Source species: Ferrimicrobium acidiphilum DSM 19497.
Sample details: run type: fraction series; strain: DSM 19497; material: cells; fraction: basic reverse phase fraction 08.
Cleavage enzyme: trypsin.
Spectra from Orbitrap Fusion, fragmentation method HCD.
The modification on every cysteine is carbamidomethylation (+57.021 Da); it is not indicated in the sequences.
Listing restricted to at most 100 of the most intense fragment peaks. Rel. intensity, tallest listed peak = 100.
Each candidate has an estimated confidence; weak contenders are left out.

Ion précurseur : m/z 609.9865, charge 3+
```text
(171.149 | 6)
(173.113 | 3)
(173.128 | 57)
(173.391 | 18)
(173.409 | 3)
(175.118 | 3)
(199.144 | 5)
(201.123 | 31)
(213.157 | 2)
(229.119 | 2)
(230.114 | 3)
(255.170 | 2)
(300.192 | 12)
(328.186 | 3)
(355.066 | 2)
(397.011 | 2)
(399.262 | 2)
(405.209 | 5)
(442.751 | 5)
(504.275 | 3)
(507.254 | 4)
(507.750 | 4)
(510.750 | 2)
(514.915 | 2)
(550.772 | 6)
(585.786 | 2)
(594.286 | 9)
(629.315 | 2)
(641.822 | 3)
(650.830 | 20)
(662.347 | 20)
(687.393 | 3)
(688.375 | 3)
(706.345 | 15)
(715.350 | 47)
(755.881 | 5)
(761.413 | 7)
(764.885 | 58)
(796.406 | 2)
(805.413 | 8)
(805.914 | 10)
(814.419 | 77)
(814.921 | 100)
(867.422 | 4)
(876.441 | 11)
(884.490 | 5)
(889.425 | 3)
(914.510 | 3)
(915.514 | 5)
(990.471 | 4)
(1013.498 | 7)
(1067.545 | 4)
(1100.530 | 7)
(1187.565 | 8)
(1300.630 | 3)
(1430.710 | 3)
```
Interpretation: SIVVELSSHDVGTVTER [99%]
Mods: none
Elemental formula: C77H130N22O29
Precursor mass error: +0.1 ppm
Cleavages seen: 13 of 16
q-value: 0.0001
Protein match: Putative pterin-4-alpha-carbinolamine dehydratase (FEAC_08340, A0A0D8FVU6)
Observed mass: 1826.938 Da
Stretches of unproven order: S1-I2, G12-T13, T15-E16
Ions assigned:
VV-CO internal	171.149
a2	173.128
y1	175.118
VV internal	199.144
b2	201.123
VE internal	229.119
b3	300.192
VVE internal	328.186
b4	399.262
y3	405.209
y4	504.275
y9++	507.254
y9++ iso1	507.750
y10++	550.772
y11++	594.286
y12-H2O++	641.822
y12++	650.830
y6	662.347
y13-H2O++	706.345
y13++	715.350
y14-H2O++	755.881
y7	761.413
y14++	764.885
y15-H2O++	805.413
y15-NH3++	805.914
y15++	814.419
y15++ iso1	814.921
y8	876.441
y9	1013.498
b10	1067.545
y10	1100.530
y11	1187.565